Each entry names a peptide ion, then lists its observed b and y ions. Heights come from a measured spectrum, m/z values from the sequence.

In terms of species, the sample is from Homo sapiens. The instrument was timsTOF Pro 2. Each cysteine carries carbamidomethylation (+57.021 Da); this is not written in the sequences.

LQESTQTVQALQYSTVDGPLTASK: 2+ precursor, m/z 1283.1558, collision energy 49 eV
[234.145, 63%] [y2] [305.182, 100%] [y3] [371.193, 47%] [b3] [406.230, 53%] [y4] [616.366, 38%] [y6] [673.388, 63%] [y7] [687.331, 18%] [b6] [788.378, 34%] [b7]
[788.415, 45%] [y8] [887.447, 14%] [b8] [887.483, 58%] [y9] [988.531, 58%] [y10] [1015.505, 55%] [b9] [1075.563, 15%] [y11] [1199.627, 36%] [b11] [1238.626, 48%] [y12]
[1366.685, 15%] [y13]

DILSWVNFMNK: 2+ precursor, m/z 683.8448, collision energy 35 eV
[229.118, 11%] [b2] [261.156, 26%] [y2] [342.202, 35%] [b3] [392.196, 35%] [y3] [429.234, 24%] [b4] [539.265, 15%] [y4] [653.308, 100%] [y5] [714.382, 5%] [b6]
[752.376, 42%] [y6] [828.425, 5%] [b7] [938.455, 40%] [y7] [975.493, 21%] [b8] [1025.487, 39%] [y8] [1138.571, 15%] [y9]

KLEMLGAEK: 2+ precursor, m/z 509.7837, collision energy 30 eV
[242.186, 14%] [b2] [276.155, 50%] [y2] [347.193, 29%] [y3] [371.229, 48%] [b3] [404.214, 83%] [y4] [502.269, 32%] [b4] [517.298, 47%] [y5] [615.353, 23%] [b5]
[648.339, 81%] [y6] [672.375, 7%] [b6] [743.412, 17%] [b7] [777.381, 100%] [y7] [872.455, 7%] [b8] [890.465, 65%] [y8]

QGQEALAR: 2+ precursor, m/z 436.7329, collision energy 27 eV
[246.156, 31%] [y2] [359.240, 100%] [y3] [430.277, 96%] [y4] [443.188, 23%] [b4] [559.320, 74%] [y5] [627.310, 26%] [b6] [687.378, 18%] [y6] [744.400, 13%] [y7]

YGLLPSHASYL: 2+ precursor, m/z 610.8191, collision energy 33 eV
[221.092, 27%] [b2] [295.165, 3%] [y2] [334.176, 100%] [b3] [382.197, 10%] [y3] [447.260, 8%] [b4] [453.234, 10%] [y4] [544.313, 5%] [b5] [590.293, 27%] [y5]
[677.325, 9%] [y6] [768.404, 5%] [b7] [774.378, 85%] [y7] [839.441, 3%] [b8] [887.462, 20%] [y8] [926.473, 12%] [b9] [1000.546, 10%] [y9] [1057.568, 11%] [y10]
[1089.536, 8%] [b10]

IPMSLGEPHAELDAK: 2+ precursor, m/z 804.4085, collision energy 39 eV
[218.150, 51%] [y2] [333.177, 78%] [y3] [342.185, 39%] [b3] [429.217, 100%] [b4] [446.261, 58%] [y4] [542.301, 61%] [b5] [575.304, 17%] [y5] [599.322, 22%] [b6]
[646.341, 58%] [y6] [728.365, 51%] [b7] [825.417, 69%] [b8] [880.452, 81%] [y8] [1009.495, 19%] [y9] [1066.516, 80%] [y10] [1397.673, 17%] [y13]

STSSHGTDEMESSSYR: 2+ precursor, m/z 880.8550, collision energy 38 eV
[500.210, 65%] [b5] [512.246, 34%] [y4] [557.231, 77%] [b6] [599.278, 25%] [y5] [658.279, 23%] [b7] [728.321, 23%] [y6] [773.306, 100%] [b8] [859.361, 23%] [y7]
[902.349, 53%] [b9] [988.404, 54%] [y8] [1103.431, 33%] [y9] [1162.432, 32%] [b11] [1204.479, 9%] [y10] [1261.500, 34%] [y11]

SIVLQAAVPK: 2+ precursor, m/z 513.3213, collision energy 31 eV
[201.123, 21%] [b2] [244.166, 95%] [y2] [300.192, 47%] [b3] [343.234, 47%] [y3] [413.276, 38%] [b4] [414.271, 8%] [y4] [485.308, 100%] [y5] [541.334, 27%] [b5]
[612.372, 9%] [b6] [613.367, 52%] [y6] [683.409, 27%] [b7] [726.451, 35%] [y7] [825.519, 31%] [y8]

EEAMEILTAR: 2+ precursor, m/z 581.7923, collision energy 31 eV
[246.156, 6%] [y2] [259.092, 23%] [b2] [330.130, 21%] [b3] [347.204, 34%] [y3] [460.288, 57%] [y4] [461.170, 3%] [b4] [573.372, 100%] [y5] [590.213, 10%] [b5]
[702.414, 57%] [y6] [703.297, 13%] [b6] [833.455, 20%] [y7] [904.492, 37%] [y8] [1033.535, 3%] [y9]

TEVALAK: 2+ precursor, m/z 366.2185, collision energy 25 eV
[218.150, 39%] [y2] [231.098, 51%] [b2] [330.166, 20%] [b3] [331.234, 47%] [y3] [401.203, 20%] [b4] [402.271, 79%] [y4] [501.340, 100%] [y5] [630.382, 25%] [y6]

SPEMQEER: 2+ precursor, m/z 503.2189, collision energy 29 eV
[304.162, 42%] [y2] [314.135, 89%] [b3] [433.204, 54%] [y3] [445.175, 61%] [b4] [561.263, 49%] [y4] [692.303, 100%] [y5] [702.276, 36%] [b6] [821.346, 80%] [y6]
[918.399, 24%] [y7]

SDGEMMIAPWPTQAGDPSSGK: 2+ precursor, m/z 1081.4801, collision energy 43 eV
[260.088, 83%] [b3] [378.198, 60%] [y4] [389.130, 76%] [b4] [475.251, 100%] [y5] [520.171, 74%] [b5] [590.278, 79%] [y6] [647.299, 45%] [y7] [651.211, 38%] [b6]
[764.295, 52%] [b7] [835.332, 88%] [b8] [1044.496, 81%] [y11] [1118.464, 38%] [b10] [1327.628, 19%] [y13] [1398.665, 67%] [y14]